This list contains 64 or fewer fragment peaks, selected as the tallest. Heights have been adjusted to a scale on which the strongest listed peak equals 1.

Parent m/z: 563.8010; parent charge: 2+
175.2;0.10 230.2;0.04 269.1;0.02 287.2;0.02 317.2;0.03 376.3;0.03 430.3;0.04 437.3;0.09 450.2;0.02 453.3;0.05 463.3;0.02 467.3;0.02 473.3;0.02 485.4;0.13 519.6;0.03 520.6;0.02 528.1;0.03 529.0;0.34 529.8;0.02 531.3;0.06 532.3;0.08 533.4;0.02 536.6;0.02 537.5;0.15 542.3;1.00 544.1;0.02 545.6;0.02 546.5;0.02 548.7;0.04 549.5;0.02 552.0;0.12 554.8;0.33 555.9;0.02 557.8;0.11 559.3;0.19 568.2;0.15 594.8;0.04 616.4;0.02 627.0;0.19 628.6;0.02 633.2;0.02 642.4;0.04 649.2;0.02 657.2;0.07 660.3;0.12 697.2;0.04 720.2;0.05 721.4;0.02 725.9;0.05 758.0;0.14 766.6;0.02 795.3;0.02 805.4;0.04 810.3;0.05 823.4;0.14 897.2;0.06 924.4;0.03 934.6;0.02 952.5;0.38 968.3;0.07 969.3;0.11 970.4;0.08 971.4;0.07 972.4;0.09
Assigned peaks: [(175.2, "y1 +R"), (467.3, "y3 +YE"), (568.2, "y4 +T"), (697.2, "y5 +E"), (317.2, "b1 +[TMT6plex]-S"), (430.3, "b2 +L"), (559.3, "b3 +E"), (660.3, "b4 +T"), (823.4, "b5 +Y"), (952.5, "b6 +E"), (642.4, "b4-H2O"), (805.4, "b5-H2O"), (531.3, "a3"), (554.8, "p-H2O++")]
Top candidate: [TMT6plex]-SLETYER
Conf.: very high, 99%
Mass error: +0.5 ppm | Matched intensity: 31% | Bond coverage: 6 of 6 | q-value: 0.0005 | Source protein: Vacuolar protein sorting-associated protein 72 homolog (Vps72, Q62481) | Residues: 186-192 | Taxon: Mus musculus | Residues whose order the peaks leave open: none

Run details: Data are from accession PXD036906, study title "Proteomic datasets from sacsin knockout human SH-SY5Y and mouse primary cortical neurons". Origin (species): Mus musculus. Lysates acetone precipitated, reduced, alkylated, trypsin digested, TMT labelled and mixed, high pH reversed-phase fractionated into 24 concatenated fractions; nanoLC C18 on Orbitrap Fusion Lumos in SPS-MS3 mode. Protein digestion was performed with trypsin. Acquired with CID fragmentation. Expect fragment mass errors of up to 0.5 m/z.